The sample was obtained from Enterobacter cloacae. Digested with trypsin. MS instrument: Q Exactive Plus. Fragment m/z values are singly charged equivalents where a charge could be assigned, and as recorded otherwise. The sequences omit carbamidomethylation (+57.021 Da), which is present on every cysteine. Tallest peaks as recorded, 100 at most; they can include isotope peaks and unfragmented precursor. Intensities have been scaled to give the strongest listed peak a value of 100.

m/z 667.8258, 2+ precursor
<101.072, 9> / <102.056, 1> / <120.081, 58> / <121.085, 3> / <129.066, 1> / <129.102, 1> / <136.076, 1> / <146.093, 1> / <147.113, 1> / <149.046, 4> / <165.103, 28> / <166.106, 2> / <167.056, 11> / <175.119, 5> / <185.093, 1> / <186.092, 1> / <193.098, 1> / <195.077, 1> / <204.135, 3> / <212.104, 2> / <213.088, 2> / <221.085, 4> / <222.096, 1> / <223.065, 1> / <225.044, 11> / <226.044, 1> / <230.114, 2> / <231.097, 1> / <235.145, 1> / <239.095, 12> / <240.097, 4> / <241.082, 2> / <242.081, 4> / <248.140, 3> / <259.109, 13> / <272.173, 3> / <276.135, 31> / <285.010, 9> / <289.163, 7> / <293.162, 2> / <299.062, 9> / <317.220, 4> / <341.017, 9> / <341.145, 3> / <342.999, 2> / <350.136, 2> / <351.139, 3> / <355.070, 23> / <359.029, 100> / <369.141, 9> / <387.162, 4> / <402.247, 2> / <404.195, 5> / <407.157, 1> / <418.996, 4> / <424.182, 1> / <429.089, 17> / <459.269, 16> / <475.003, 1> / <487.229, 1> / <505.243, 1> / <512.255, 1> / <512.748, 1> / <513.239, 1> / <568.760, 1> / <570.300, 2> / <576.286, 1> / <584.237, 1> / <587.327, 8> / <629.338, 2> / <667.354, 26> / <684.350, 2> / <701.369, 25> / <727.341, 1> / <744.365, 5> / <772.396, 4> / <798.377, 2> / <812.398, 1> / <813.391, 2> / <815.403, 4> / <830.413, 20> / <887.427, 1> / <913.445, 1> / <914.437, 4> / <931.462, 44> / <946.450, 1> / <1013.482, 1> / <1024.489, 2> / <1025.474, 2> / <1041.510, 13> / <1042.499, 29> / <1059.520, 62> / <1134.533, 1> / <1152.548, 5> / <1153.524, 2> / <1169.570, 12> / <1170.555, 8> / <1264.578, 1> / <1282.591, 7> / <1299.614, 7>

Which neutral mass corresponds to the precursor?
Neutral mass: 1333.637 Da; formula: (m/z − 1.00728) × 2.

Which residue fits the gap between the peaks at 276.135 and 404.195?
The residue mass of glutamine (Q) is 128.059, which matches the gap of 128.060.

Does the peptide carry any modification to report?
No, there is none to report.

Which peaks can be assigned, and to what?
| m/z | ion |
|---|---|
| 175.119 | y1 +R |
| 289.163 | y2 +N |
| 402.247 | y3 +L |
| 459.269 | y4 +G |
| 587.327 | y5 +Q |
| 701.369 | y6 +N |
| 830.413 | y7 +E |
| 931.462 | y8 +T |
| 1059.520 | y9 +Q |
| 276.135 | b2 +FQ |
| 404.195 | b3 +Q |
| 505.243 | b4 +T |
| 570.300 | y5-NH3 |
| 684.350 | y6-NH3 |
| 812.398 | y7-H2O |
| 813.391 | y7-NH3 |
| 913.445 | y8-H2O |
| 914.437 | y8-NH3 |
| 1041.510 | y9-H2O |
| 1042.499 | y9-NH3 |
| 1169.570 | y10-H2O |
| 1170.555 | y10-NH3 |
| 259.109 | b2-NH3 |
| 487.229 | b4-H2O |
| 248.140 | a2 |
| 212.104 | int QT-H2O |
| 213.088 | int TE-H2O |
| 230.114 | int QT |
| 231.097 | int TE |
| 101.072 | imm. Q |
| 102.056 | imm. E |
| 120.081 | imm. F |
| 121.085 | imm. F 13C |

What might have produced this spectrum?
FQQTENQGLNR - 99%

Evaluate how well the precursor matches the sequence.
Error -0.3 ppm vs. calculated m/z 667.8260.

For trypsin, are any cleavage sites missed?
No missed cleavages.